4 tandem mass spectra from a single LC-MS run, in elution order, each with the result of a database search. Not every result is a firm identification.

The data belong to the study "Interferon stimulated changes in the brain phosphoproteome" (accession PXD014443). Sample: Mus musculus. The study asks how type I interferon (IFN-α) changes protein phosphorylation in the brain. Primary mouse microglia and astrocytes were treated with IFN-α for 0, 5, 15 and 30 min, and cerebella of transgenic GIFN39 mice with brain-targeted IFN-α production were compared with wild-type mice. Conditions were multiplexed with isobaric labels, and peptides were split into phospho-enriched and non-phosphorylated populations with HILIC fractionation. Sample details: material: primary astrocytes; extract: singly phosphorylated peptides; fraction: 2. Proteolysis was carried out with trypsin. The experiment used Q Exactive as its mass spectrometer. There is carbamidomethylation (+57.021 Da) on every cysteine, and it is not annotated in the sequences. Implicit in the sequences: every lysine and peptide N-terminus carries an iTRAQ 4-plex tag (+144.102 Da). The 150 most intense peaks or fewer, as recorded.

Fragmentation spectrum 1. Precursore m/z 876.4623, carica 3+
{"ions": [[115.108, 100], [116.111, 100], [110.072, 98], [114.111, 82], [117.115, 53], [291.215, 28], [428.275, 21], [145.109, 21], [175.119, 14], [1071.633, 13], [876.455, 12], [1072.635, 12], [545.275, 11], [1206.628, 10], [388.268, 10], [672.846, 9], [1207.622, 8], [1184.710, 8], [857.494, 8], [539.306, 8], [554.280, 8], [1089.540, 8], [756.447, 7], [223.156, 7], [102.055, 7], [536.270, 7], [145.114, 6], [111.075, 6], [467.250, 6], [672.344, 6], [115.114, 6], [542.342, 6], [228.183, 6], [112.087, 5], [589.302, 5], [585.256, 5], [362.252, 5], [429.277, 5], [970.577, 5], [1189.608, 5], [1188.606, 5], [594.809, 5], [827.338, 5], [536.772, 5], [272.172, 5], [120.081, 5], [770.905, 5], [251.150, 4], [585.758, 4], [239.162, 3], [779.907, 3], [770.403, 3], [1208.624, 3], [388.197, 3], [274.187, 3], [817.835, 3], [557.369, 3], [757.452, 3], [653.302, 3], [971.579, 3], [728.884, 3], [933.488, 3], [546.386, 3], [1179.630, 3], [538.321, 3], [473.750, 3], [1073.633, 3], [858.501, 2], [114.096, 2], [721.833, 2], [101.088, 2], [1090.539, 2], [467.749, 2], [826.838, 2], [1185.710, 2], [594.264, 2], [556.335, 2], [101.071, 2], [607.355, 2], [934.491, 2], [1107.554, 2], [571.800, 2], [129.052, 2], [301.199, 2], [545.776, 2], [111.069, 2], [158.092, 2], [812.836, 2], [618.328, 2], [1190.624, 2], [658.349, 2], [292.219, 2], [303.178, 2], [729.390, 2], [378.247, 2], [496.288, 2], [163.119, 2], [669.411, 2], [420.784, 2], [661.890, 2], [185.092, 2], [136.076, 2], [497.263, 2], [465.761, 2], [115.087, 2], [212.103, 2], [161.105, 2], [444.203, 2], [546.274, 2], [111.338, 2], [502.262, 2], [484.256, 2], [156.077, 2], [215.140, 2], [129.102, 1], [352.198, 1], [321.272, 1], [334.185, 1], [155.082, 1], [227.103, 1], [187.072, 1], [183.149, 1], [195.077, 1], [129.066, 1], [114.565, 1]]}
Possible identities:
1. KAS(ph)SSSDSSVHITLTSIQHK selected as M+2 (prob. 30%)
2. KASSSS(ph)DSSVHITLTSIQHK selected as M+2 (prob. 25%)
3. KASSS(ph)SDSSVHITLTSIQHK selected as M+2 (prob. 20%)
4. KASS(ph)SSDSSVHITLTSIQHK selected as M+2 (prob. 20%)
Same sequence; the site is what is uncertain.
Source protein: MICAL-like protein 2 (Micall2, Q3TN34)
Marked peaks, assuming the first: {"115.108": "reporter ion", "116.111": "reporter ion", "110.072": "immonium H", "114.111": "reporter ion", "117.115": "reporter ion", "291.215": "y1", "428.275": "y2", "145.109": "tag ion", "1071.633": "y8", "1072.635": "y8 iso1", "1206.628": "b10-H3PO4", "672.846": "b11-H3PO4^2 iso1", "1207.622": "b10-H3PO4 iso1", "1184.710": "y9", "857.494": "y6", "539.306": "y3-NH3", "554.280": "b9-H3PO4^2", "756.447": "y5", "223.156": "internal-HI-CO", "111.075": "immonium H iso1", "467.250": "b7-H3PO4^2", "672.344": "b11-H3PO4^2", "115.114": "reporter ion", "429.277": "y2 iso1", "970.577": "y7", "251.150": "internal-HI", "1208.624": "b10-H3PO4 iso2", "274.187": "y1-NH3", "557.369": "b3-H3PO4", "757.452": "y5 iso1", "971.579": "y7 iso1", "728.884": "b12-H3PO4^2", "933.488": "b7-H3PO4", "538.321": "y3-H2O", "1073.633": "y8 iso2", "858.501": "y6 iso1", "467.749": "b7-H3PO4^2 iso1", "1185.710": "y9 iso1", "594.264": "b9-H2O^2", "556.335": "y3", "101.071": "immonium Q", "934.491": "b7-H3PO4 iso1", "1107.554": "b9-H3PO4", "292.219": "y1 iso1", "729.390": "b12-H3PO4^2 iso1", "669.411": "y4", "215.140": "internal-IT", "352.198": "internal-HIT", "334.185": "internal-HIT-H2O"}

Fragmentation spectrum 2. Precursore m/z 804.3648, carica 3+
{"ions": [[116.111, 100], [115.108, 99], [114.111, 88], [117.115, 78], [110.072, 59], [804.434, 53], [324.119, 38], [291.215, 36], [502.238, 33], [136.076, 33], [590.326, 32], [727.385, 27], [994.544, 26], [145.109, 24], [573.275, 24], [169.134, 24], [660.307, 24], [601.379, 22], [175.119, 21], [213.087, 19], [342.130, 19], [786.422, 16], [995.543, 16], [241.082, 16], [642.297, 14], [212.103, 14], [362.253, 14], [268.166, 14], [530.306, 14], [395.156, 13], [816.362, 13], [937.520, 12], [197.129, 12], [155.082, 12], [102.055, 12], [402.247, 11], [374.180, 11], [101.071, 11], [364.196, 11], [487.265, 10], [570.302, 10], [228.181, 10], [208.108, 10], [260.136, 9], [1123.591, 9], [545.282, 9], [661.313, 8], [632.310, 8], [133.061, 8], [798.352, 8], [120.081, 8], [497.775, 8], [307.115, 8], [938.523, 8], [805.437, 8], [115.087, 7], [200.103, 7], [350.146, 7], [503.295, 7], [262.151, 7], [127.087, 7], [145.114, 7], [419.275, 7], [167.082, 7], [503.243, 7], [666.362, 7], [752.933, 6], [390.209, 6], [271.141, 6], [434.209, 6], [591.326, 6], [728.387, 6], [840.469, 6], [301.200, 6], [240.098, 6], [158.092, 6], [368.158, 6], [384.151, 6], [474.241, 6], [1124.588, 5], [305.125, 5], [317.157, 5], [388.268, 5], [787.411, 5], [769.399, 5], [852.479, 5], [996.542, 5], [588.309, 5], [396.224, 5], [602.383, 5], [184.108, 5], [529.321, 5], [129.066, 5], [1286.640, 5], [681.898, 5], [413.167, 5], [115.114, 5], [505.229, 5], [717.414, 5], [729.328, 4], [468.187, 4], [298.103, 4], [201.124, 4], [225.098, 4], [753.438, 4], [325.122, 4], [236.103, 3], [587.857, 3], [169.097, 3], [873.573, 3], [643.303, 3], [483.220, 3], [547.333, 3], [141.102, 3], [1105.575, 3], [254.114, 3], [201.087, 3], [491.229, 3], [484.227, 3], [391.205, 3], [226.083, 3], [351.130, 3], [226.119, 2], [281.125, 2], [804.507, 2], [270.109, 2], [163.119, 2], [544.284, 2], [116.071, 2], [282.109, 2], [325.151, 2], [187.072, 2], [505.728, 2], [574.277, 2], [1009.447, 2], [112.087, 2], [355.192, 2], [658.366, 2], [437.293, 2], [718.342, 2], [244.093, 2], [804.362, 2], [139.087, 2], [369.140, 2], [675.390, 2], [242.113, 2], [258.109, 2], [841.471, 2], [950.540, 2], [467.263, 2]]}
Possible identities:
1. N(deam)GGQAS(ph)SSPNYEGPLHSLQSR (prob. 90%)
Precursor error: +2.2 ppm
Matched intensity: 55%
Source protein: Transcription factor 4 (Tcf4, Q60722)
Order taken from the database: S6-N10
Marked peaks: {"116.111": "reporter ion", "115.108": "reporter ion", "114.111": "reporter ion", "117.115": "reporter ion", "110.072": "immonium H", "502.238": "b4", "136.076": "immonium Y", "590.326": "y5", "727.385": "y6", "994.544": "y9", "145.109": "tag ion", "573.275": "b5", "175.119": "y1", "995.543": "y9 iso1", "642.297": "b6-H3PO4", "268.166": "internal-GPL", "816.362": "b8-H3PO4", "937.520": "y8", "102.055": "immonium E", "374.180": "b3", "101.071": "immonium Q", "364.196": "y6^2", "260.136": "b1", "1123.591": "y10", "545.282": "a5", "497.775": "y9^2", "938.523": "y8 iso1", "503.295": "y4", "262.151": "y2", "503.243": "b4 iso1", "390.209": "y3", "591.326": "y5 iso1", "728.387": "y6 iso1", "840.469": "y7", "158.092": "y1-NH3", "474.241": "a4", "1124.588": "y10 iso1", "317.157": "b2", "996.542": "y9 iso2", "1286.640": "y11", "115.114": "reporter ion", "729.328": "b7-H3PO4", "643.303": "b6-H3PO4 iso1", "1105.575": "y10-H2O", "574.277": "b5 iso1", "112.087": "immonium R-NH3", "355.192": "y6-H2O^2", "804.362": "precursor^3", "841.471": "y7 iso1"}

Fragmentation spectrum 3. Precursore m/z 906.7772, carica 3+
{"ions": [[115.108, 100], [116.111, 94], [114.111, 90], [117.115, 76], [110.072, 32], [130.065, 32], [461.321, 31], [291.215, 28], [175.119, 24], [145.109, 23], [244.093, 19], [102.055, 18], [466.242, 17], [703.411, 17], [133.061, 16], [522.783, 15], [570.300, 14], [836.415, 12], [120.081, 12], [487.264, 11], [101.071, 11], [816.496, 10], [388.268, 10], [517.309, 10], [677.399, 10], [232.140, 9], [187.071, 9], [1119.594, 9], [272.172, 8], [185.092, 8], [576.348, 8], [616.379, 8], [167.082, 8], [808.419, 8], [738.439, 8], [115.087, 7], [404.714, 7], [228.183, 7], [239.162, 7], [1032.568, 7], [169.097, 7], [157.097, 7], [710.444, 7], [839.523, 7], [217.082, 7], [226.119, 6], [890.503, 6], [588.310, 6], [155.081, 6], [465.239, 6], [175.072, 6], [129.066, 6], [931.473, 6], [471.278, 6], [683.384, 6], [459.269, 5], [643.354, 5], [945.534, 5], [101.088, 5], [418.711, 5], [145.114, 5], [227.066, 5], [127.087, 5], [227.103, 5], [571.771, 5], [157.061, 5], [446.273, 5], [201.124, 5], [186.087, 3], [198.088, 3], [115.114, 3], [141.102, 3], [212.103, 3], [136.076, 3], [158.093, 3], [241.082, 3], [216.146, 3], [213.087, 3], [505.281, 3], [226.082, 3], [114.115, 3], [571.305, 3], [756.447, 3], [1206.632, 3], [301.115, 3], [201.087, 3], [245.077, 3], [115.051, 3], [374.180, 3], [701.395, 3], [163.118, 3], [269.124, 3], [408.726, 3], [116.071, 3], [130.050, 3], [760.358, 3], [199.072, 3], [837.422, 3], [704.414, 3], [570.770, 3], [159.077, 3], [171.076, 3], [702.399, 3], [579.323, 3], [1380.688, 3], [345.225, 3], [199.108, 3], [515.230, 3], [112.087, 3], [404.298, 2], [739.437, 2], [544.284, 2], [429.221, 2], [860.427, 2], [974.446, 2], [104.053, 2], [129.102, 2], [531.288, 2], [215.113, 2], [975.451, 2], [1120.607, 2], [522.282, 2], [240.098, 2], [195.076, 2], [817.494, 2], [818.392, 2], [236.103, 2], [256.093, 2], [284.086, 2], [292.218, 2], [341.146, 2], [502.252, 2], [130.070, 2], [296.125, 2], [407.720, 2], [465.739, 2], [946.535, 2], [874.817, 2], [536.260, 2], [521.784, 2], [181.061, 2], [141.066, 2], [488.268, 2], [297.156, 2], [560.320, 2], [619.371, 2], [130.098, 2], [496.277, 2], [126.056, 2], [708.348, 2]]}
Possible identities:
1. T(ph)RSGPLPSSSGSSSSSSQ(deam)LSVATLGR (prob. 90%)
Precursor error: +3.9 ppm
Matched intensity: 46%
Source protein: Pleckstrin homology-like domain family B member 1 (Phldb1, Q6PDH0)
Order taken from the database: T1-L6, P7-S12
Marked peaks: {"115.108": "reporter ion", "116.111": "reporter ion", "114.111": "reporter ion", "117.115": "reporter ion", "175.119": "y1", "145.109": "tag ion", "703.411": "y7", "836.415": "b6", "816.496": "y8", "517.309": "y5", "232.140": "y2", "1119.594": "y11", "616.379": "y6", "808.419": "a6", "738.439": "b6-H3PO4", "1032.568": "y10", "471.278": "b3-H3PO4", "945.534": "y9", "418.711": "b6^2", "446.273": "y4", "115.114": "reporter ion", "158.093": "y1-NH3", "505.281": "b9-H3PO4^2", "114.115": "reporter ion", "1206.632": "y12", "837.422": "b6 iso1", "704.414": "y7 iso1", "1380.688": "y14", "345.225": "y3", "112.087": "immonium R-NH3", "739.437": "b6-H3PO4 iso1", "215.113": "y2-NH3", "1120.607": "y11 iso1", "817.494": "y8 iso1", "946.535": "y9 iso1"}

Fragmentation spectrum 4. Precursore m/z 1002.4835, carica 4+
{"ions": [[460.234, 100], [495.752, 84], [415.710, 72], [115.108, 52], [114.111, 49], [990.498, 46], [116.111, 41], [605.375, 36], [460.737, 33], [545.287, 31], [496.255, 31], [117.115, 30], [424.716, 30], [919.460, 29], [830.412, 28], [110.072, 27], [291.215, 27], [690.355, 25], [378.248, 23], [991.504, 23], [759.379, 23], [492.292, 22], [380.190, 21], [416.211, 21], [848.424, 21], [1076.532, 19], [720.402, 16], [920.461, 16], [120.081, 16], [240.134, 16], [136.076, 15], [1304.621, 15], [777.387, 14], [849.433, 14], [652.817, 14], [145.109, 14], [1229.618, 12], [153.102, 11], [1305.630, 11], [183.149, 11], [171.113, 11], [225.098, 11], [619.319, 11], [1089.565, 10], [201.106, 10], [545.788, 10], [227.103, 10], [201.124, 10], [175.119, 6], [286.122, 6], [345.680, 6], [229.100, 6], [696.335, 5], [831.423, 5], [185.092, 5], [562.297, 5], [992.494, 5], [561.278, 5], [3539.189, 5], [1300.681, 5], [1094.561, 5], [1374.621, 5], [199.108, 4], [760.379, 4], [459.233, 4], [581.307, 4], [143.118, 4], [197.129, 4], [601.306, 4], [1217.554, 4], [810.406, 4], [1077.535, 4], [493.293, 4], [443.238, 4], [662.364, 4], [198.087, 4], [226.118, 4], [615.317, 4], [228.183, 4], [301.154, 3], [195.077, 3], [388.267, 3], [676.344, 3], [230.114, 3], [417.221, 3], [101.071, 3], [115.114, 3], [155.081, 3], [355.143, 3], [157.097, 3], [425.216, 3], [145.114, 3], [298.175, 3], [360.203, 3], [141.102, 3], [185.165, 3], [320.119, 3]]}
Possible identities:
1. NTTTGASAAAVASLVSGPLSHSASFSSPMGS(ph)TEDLNSK selected as M+1 (prob. 55%)
2. NTTTGASAAAVASLVSGPLSHSASFSSPMGST(ph)EDLNSK selected as M+1 (prob. 30%)
Same sequence; the site is what is uncertain.
Marked peaks, assuming the first: {"115.108": "reporter ion", "114.111": "reporter ion", "990.498": "b10", "116.111": "reporter ion", "605.375": "y4", "117.115": "reporter ion", "919.460": "b9", "830.412": "b8-H2O", "110.072": "immonium H", "291.215": "y1", "690.355": "b6", "378.248": "y2", "991.504": "b10 iso1", "759.379": "b7-H2O", "492.292": "y3", "848.424": "b8", "1076.532": "y9-H3PO4", "720.402": "y5", "920.461": "b9 iso1", "120.081": "immonium F", "1304.621": "y11-H3PO4", "777.387": "b7", "849.433": "b8 iso1", "652.817": "y11-H3PO4^2", "145.109": "tag ion", "1229.618": "b13-H2O", "1305.630": "y11-H3PO4 iso1", "171.113": "internal-AV", "225.098": "internal-SH", "619.319": "b5", "1089.565": "b11", "201.106": "internal-PM-CO", "201.124": "internal-SL", "286.122": "internal-PMG", "229.100": "internal-PM", "696.335": "y12-H3PO4^2", "185.092": "internal-SP", "562.297": "b4", "760.379": "b7-H2O iso1", "143.118": "internal-AV-CO", "601.306": "b5-H2O", "1077.535": "y9-H3PO4 iso1", "493.293": "y3 iso1", "443.238": "b3-H2O", "662.364": "a6", "301.154": "internal-ASAA", "230.114": "internal-TGA", "115.114": "reporter ion", "155.081": "internal-GP", "157.097": "internal-SP-CO", "425.216": "internal-LSHS", "298.175": "internal-PLS", "360.203": "b2"}